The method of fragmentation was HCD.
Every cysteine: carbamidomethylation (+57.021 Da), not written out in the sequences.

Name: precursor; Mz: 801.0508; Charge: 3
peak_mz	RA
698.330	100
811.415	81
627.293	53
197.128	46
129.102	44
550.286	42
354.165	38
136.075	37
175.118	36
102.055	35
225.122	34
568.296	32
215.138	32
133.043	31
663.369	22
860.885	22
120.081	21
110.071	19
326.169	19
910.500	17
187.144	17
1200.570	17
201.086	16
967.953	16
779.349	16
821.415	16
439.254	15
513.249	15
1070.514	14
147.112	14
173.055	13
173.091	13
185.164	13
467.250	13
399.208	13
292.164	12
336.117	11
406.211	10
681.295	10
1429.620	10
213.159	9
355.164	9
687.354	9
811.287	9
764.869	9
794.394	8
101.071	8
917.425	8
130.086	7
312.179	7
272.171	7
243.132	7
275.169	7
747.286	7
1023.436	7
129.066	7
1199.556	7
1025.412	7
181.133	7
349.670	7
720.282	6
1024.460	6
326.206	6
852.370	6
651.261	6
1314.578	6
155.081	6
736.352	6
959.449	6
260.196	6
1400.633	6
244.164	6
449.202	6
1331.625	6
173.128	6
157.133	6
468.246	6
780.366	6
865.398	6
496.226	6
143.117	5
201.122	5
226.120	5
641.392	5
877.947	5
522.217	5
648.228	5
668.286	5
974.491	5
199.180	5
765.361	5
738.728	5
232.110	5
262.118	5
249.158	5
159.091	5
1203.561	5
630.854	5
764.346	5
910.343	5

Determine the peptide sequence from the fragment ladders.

Precursor at m/z 801.0508 and 3+, hence neutral mass 2400.131 Da.

Reading the y ions from the C-terminus, with water plus a proton (19.018) as the start:
y1 175.118: +156.100 = R
y2 312.179: +137.061 = H
y3 399.208: +87.029 = S
y4 513.249: +114.041 = N
y5 627.293: +114.044 = N
y6 698.330: +71.037 = A
y7 811.415: +113.085 = L/I
y9 1070.514: +259.099 = a gap consistent with C(+57.02) + V, or M + Q
y10 1199.556: +129.042 = E
y11 1314.578: +115.022 = D
y12 1429.620: +115.042 = D
MH+ exceeds the last y ion by 971.52, corresponding to an open gap

b series, N-terminal residue first, counted from a proton (1.007):
b 225.122: +224.115 = an open gap
b 354.165: +129.043 = E
b 467.250: +113.085 = L/I
b 568.296: +101.046 = T
b 1331.625: +763.329 = an open gap

Joining the ladders at b 568.296 and y 1429.620: 404.23 = an open gap

What the steps support is (224.115 Da)ELT(404.23 Da)DDE(259.099 Da)LANNSHR; they leave the rest open. Leu and Ile weigh the same, so both are written L.

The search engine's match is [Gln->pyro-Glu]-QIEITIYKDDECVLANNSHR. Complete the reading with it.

[Gln->pyro-Glu]-QI weighs 224.116, for the gap of 224.115.
IYK weighs 404.242, for the gap of 404.23.
C[Carbamidomethyl]V weighs 259.099, for the gap of 259.099.
The whole peptide comes to 2400.138 Da, against 2400.131 measured.

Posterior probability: 0.99
Peaks accounted for:
ion	m/z
Imm-Q	101.07
Imm-E	102.06
Imm-H	110.07
Imm-C(cam)	133.04
Imm-Y	136.08
y1	175.12
int(VL-28)	185.16
int(IT-28)	187.14
a2	197.13
int(VL)	213.16
int(IT)	215.14
b2	225.12
int(IE)	243.13
int(YK)	292.16
y2	312.18
a3	326.17
y6^2+	349.67
b3	354.17
y3	399.21
y7^2+	406.21
a4	439.25
b4	467.25
y4-17	496.23
y4	513.25
int(YKDD)	522.22
b5-18	550.29
b5	568.30
y5	627.29
b6-18	663.37
y6	698.33
y13^2+	779.35
y7-17	794.39
y7	811.42
y14-17^2+	852.37
y14^2+	860.89
y15^2+	917.43
y16^2+	967.95
y9	1070.51
y10	1199.56
y11	1314.58
b11	1331.63
y12	1429.62